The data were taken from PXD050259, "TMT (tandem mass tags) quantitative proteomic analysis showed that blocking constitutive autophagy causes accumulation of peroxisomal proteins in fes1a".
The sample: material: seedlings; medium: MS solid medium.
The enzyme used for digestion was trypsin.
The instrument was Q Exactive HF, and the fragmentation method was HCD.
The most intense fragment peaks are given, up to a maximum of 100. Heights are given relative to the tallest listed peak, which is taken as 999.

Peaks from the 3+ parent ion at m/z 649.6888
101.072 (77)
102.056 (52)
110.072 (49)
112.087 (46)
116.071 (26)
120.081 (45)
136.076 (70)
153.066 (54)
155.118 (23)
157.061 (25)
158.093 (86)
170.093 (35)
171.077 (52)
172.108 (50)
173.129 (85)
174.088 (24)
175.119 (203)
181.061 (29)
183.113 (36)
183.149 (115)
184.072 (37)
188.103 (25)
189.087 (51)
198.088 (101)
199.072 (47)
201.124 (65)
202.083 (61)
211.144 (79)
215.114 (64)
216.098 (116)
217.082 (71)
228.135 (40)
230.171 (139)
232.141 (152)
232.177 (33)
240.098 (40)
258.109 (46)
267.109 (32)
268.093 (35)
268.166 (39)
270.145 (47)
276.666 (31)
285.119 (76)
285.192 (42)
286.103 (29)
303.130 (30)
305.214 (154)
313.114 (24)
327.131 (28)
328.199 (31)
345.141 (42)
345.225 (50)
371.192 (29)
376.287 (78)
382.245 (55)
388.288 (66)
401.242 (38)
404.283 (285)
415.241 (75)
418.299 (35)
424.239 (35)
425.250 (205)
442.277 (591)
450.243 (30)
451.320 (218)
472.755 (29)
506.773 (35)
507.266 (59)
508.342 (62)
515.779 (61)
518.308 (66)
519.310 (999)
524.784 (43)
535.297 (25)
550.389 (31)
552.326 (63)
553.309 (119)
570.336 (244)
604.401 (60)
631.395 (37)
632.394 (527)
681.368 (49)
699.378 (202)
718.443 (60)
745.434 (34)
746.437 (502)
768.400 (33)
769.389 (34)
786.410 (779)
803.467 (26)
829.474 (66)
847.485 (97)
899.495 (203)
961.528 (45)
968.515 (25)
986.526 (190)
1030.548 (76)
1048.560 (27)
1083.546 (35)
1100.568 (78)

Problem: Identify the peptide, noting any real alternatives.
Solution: {"(tmtpro)-VDLNTNSLSEQPLGR": 0.99}

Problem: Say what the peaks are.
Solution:
m/z 175.119: y1
m/z 232.141: y2
m/z 345.225: y3
m/z 442.277: y4
m/z 570.336: y5
m/z 699.378: y6
m/z 786.410: y7
m/z 899.495: y8
m/z 986.526: y9
m/z 1100.568: y10
m/z 404.283: b1
m/z 519.310: b2
m/z 632.394: b3
m/z 746.437: b4
m/z 847.485: b5
m/z 961.528: b6
m/z 1048.560: b7
m/z 158.093: y1-NH3
m/z 215.114: y2-NH3
m/z 328.199: y3-NH3
m/z 425.250: y4-NH3
m/z 553.309: y5-NH3
m/z 681.368: y6-H2O
m/z 768.400: y7-H2O
m/z 769.389: y7-NH3
m/z 968.515: y9-H2O
m/z 1083.546: y10-NH3
m/z 829.474: b5-H2O
m/z 1030.548: b7-H2O
m/z 376.287: a1
m/z 604.401: a3
m/z 718.443: a4
m/z 173.129: int SL-CO
m/z 174.088: int NS-CO
m/z 183.113: int SL-H2O
m/z 183.149: int PL-CO
m/z 184.072: int NS-H2O
m/z 188.103: int NT-CO
m/z 189.087: int SE-CO
m/z 198.088: int NT-H2O
m/z 199.072: int SE-H2O
m/z 201.124: int SL
m/z 202.083: int NS
m/z 211.144: int PL
m/z 216.098: int NT
m/z 217.082: int SE
m/z 228.135: int LN
m/z 240.098: int EQ-H2O
m/z 258.109: int EQ
m/z 268.166: int PLG
m/z 285.119: int TNS-H2O
m/z 303.130: int TNS
m/z 327.131: int SEQ-H2O
m/z 345.141: int SEQ
m/z 101.072: immonium Q
m/z 102.056: immonium E
m/z 112.087: immonium R-NH3
m/z 305.214: tag ion

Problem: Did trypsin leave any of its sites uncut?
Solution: It has none.